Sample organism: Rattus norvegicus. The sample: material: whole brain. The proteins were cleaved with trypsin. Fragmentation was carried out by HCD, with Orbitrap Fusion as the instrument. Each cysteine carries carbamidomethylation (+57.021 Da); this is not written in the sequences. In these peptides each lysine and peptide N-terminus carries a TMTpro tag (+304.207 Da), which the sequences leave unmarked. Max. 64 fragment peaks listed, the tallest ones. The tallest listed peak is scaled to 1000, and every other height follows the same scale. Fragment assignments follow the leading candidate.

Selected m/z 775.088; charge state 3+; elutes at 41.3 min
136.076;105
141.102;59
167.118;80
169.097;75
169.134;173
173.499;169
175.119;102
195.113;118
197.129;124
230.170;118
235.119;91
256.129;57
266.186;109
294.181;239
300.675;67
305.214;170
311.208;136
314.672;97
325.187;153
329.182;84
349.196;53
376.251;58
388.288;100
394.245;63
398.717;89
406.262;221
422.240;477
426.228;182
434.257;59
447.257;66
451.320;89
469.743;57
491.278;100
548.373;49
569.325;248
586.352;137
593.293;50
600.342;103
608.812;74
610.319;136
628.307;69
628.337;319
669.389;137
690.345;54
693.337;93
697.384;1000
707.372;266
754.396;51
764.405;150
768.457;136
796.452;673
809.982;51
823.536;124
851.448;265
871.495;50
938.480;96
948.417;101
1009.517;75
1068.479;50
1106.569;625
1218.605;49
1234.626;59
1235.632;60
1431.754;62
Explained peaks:
y1 +R	175.119
y7	754.396
y8 +P	851.448
y8(2+)	426.228
y9 +S	938.480
y9(2+)	469.743
y10 +A	1009.517
y11 +P	1106.569
y12 +Q	1234.626
y15(2+) +PPV	764.405
b1 +T	406.262
b2 +Y	569.325
b3 +Q	697.384
b4 +V	796.452
y12-H2O(2+)	608.812
y14-NH3(2+)	707.372
a3	669.389
a4	768.457
int. PA-CO	141.102
int. PP-CO	167.118
int. PA	169.097
int. VP-CO	169.134
int. PP	195.113
int. VP	197.129
int. PAS	256.129
int. VPP	294.181
int. QVP	325.187
int. QVPP	422.240
Y immonium	136.076
intact tag	305.214
y12 isotope	1235.632
Assignment: TYQVPPVQPASPGSHNALR
Confidence in the match: 0.75
Other possibilities: TYQVPPVQPASPSGHNALR (prob. 0.25)
Observed mass: 2322.242 Da